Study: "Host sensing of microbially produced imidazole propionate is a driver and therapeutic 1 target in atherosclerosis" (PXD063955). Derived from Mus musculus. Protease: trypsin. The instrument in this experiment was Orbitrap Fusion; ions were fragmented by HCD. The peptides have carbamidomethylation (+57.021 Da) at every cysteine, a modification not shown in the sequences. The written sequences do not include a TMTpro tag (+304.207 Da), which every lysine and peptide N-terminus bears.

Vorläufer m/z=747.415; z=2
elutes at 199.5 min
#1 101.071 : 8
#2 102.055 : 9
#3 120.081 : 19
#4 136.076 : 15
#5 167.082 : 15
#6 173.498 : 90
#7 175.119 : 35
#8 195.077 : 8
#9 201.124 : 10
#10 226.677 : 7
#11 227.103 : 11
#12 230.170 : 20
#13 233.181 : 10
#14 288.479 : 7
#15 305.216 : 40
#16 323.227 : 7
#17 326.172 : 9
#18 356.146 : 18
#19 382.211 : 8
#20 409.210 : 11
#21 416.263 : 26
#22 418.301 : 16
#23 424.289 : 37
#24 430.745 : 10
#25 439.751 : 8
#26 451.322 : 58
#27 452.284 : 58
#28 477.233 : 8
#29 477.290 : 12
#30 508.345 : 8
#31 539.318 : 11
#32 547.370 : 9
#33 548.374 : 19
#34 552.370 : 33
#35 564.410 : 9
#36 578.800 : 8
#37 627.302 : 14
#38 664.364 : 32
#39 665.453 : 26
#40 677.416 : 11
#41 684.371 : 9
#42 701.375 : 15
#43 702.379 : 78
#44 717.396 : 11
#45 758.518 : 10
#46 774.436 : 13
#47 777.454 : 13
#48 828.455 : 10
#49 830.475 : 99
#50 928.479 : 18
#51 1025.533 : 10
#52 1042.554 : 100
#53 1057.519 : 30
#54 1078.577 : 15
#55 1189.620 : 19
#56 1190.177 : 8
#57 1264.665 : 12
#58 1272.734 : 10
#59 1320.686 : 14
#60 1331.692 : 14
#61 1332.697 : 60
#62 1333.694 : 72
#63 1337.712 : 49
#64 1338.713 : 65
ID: FPDLTAELQR
Certainty: confident, 98%
Modified residues: only the fixed ones | Chemical formula: C61[13C]7H109N15[15N]2O20 | Intensity explained: 36% | Bonds covered: 5 of 9 | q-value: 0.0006 | Protein: DNA mismatch repair protein Msh6 (Msh6, P54276) | Observed mass: 1492.815 Da | Order not fixed by the main ion series: P2-D3, T5-E7, L8-Q9
Peak annotations:
#1 101.071 : 8 = immonium Q
#2 102.055 : 9 = immonium E
#3 120.081 : 19 = immonium F
#4 136.076 : 15 = none
#5 167.082 : 15 = none
#6 173.498 : 90 = none
#7 175.119 : 35 = y1
#8 195.077 : 8 = none
#9 201.124 : 10 = none
#10 226.677 : 7 = none
#11 227.103 : 11 = none
#12 230.170 : 20 = none
#13 233.181 : 10 = none
#14 288.479 : 7 = none
#15 305.216 : 40 = intact tag
#16 323.227 : 7 = none
#17 326.172 : 9 = int PDL
#18 356.146 : 18 = none
#19 382.211 : 8 = none
#20 409.210 : 11 = none
#21 416.263 : 26 = y3
#22 418.301 : 16 = none
#23 424.289 : 37 = a1
#24 430.745 : 10 = none
#25 439.751 : 8 = none
#26 451.322 : 58 = none
#27 452.284 : 58 = b1
#28 477.233 : 8 = none
#29 477.290 : 12 = none
#30 508.345 : 8 = none
#31 539.318 : 11 = none
#32 547.370 : 9 = none
#33 548.374 : 19 = none
#34 552.370 : 33 = none
#35 564.410 : 9 = none
#36 578.800 : 8 = none
#37 627.302 : 14 = int PDLTAE
#38 664.364 : 32 = b3
#39 665.453 : 26 = none
#40 677.416 : 11 = none
#41 684.371 : 9 = none
#42 701.375 : 15 = none
#43 702.379 : 78 = none
#44 717.396 : 11 = y6
#45 758.518 : 10 = none
#46 774.436 : 13 = none
#47 777.454 : 13 = b4
#48 828.455 : 10 = none
#49 830.475 : 99 = y7
#50 928.479 : 18 = y8-NH3
#51 1025.533 : 10 = y9-NH3
#52 1042.554 : 100 = y9
#53 1057.519 : 30 = none
#54 1078.577 : 15 = b7
#55 1189.620 : 19 = none
#56 1190.177 : 8 = none
#57 1264.665 : 12 = none
#58 1272.734 : 10 = none
#59 1320.686 : 14 = none
#60 1331.692 : 14 = none
#61 1332.697 : 60 = none
#62 1333.694 : 72 = none
#63 1337.712 : 49 = none
#64 1338.713 : 65 = none